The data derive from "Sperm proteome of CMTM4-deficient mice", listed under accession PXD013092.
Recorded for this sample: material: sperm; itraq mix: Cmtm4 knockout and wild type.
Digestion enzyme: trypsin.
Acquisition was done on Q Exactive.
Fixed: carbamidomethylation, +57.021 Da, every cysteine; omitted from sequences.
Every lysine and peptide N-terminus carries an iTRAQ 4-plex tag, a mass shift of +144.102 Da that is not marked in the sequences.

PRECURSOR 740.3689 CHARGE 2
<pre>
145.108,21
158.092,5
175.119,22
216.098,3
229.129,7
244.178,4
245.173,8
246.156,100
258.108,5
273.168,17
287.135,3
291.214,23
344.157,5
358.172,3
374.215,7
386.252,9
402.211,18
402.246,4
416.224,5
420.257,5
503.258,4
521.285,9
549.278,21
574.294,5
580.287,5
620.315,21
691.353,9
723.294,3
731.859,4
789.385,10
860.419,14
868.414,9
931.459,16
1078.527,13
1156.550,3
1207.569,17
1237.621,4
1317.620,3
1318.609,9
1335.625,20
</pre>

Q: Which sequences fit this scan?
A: QEFAASQAAADAR - very high, 99%

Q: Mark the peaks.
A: {"175.119": "y1", "246.156": "y2", "503.258": "y5", "574.294": "y6", "789.385": "y8", "860.419": "y9", "931.459": "y10", "1078.527": "y11", "1207.569": "y12", "273.168": "b1", "402.211": "b2", "549.278": "b3", "620.315": "b4", "691.353": "b5", "158.092": "y1-NH3", "229.129": "y2-NH3", "344.157": "y3-NH3", "245.173": "a1", "374.215": "a2", "521.285": "a3", "731.859": "precursor-NH3^2", "216.098": "int(SQ)", "258.108": "int(AAD)", "287.135": "int(ASQ)", "358.172": "int(AASQ)", "145.108": "cleaved tag"}

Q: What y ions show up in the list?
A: y1, y2, y5, y6, y8, y9, y10, y11 and y12.

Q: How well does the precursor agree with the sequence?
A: Calculated m/z 740.3691 implies an error of -0.2 ppm.